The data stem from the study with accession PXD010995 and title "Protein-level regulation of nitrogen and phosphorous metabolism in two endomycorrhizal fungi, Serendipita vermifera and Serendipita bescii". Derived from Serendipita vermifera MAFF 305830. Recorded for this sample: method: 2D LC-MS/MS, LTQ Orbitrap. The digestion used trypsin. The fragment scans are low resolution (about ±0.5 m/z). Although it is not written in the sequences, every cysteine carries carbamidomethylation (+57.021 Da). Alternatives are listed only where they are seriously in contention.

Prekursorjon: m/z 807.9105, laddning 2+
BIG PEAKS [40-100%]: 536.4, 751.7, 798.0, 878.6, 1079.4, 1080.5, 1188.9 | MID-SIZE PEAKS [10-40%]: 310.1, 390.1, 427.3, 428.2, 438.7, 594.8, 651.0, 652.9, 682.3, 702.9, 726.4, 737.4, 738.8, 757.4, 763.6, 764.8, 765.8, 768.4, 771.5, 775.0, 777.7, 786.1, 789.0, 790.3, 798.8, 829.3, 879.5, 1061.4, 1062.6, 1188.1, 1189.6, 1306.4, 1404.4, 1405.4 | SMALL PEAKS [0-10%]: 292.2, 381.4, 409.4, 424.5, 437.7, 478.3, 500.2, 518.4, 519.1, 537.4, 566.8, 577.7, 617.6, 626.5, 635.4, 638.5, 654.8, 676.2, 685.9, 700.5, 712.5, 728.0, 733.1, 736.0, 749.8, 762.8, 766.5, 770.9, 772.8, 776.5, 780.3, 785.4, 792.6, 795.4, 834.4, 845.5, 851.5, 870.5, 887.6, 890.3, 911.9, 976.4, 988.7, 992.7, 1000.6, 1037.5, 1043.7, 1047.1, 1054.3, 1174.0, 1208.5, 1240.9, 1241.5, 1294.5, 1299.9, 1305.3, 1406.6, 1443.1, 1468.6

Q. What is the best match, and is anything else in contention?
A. LPTDPNVLNDPEYK, probability 0.99

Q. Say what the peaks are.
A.
292.2  y2-H2O
310.1  y2
409.4  b4-H2O
427.3  b4
518.4  y4-H2O
536.4  y4
537.4  y4 M+1
594.8  y10²⁺
638.5  b6
702.9  y12²⁺
737.4  b7
751.7  y13²⁺
878.6  y7
879.5  y7 M+1
1062.6  b10-NH3
1079.4  b10
1188.9  y10
1468.6  b13

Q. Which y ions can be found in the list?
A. y2, y4, y7, y10, y12 and y13.

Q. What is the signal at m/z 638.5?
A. The annotation at m/z 638.5 is b6, which stands for the first 6 residues (LPTDPN), charge 1+.

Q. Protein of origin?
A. Probable quinone oxidoreductase (M408DRAFT_63487, A0A0C3B6D6), residues 82 to 95.